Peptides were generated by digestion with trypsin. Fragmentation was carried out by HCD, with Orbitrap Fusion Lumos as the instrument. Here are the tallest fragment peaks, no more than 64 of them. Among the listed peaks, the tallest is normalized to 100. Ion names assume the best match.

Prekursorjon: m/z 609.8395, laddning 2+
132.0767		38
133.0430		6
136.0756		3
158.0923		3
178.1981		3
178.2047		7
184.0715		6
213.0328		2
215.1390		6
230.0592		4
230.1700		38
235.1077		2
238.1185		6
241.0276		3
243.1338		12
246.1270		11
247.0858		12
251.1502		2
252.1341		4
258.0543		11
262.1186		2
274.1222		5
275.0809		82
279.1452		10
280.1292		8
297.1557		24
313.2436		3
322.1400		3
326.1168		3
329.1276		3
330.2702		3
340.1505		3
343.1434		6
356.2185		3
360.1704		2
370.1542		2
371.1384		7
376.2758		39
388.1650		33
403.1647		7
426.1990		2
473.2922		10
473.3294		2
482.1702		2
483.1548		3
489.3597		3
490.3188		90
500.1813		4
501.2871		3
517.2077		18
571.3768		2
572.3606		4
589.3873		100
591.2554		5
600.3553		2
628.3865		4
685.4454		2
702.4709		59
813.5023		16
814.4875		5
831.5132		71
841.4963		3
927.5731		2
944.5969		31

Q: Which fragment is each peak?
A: 376.2758: y(1), 490.3188: y(2), 589.3873: y(3), 702.4709: y(4), 831.5132: y(5), 944.5969: y(6), 275.0809: b(2), 388.1650: b(3), 517.2077: b(4), 473.2922: y(2)-NH3, 571.3768: y(3)-H2O, 572.3606: y(3)-NH3, 685.4454: y(4)-NH3, 813.5023: y(5)-H2O, 814.4875: y(5)-NH3, 927.5731: y(6)-NH3, 258.0543: b(2)-NH3, 370.1542: b(3)-H2O, 371.1384: b(3)-NH3, 500.1813: b(4)-NH3, 247.0858: a(2), 360.1704: a(3), 215.1390: int. IE-CO, 243.1338: int. IE, 246.1270: int. C(+57.02)I-CO, 274.1222: int. C(+57.02)I, 356.2185: int. IEI, 403.1647: int. C(+57.02)IE, 133.0430: C(cam) immonium, 230.1700: whole tag

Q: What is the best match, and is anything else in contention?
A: NC(+57.02)IEIVNK(+229.16)
Match confidence: 99%